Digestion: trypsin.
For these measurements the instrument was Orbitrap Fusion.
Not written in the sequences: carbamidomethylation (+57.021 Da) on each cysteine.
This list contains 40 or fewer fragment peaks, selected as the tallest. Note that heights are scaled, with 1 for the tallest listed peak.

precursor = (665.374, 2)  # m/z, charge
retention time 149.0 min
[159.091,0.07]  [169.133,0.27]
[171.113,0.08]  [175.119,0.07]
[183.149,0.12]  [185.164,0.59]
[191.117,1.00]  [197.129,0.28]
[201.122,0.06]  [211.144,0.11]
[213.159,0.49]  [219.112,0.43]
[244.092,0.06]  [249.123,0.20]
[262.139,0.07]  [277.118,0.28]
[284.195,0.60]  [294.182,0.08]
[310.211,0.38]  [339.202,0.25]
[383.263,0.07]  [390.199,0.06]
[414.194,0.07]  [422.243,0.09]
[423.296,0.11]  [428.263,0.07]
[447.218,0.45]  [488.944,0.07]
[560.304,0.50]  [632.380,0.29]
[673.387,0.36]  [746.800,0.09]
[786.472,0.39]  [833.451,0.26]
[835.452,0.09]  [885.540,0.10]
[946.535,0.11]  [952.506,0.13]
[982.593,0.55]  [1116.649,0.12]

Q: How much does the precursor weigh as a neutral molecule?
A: (m/z − 1.00728) × 2 = 1328.733 Da.

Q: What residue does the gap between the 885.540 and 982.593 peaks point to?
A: With a residue mass of 97.053, proline (P) matches the gap of 97.053.

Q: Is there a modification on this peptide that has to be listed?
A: The answer is no.

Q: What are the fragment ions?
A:
- y2 +DK, 262.139
- y3 +Q, 390.199
- y4 +G, 447.218
- y5 +L, 560.304
- y6 +I, 673.387
- y7 +L, 786.472
- y8 +V, 885.540
- y9 +P, 982.593
- b2 +AF, 219.112
- a2, 191.117
- internal PV-CO, 169.133
- internal LG, 171.113
- internal VL-CO, 185.164
- internal PV, 197.129
- internal VL, 213.159
- internal QD, 244.092
- internal FE-CO, 249.123
- internal FE, 277.118
- internal ILG, 284.195
- internal PVL, 310.211
- internal PVLI, 423.296

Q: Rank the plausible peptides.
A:
1) AFEPVLILGQDK | near certain, 99%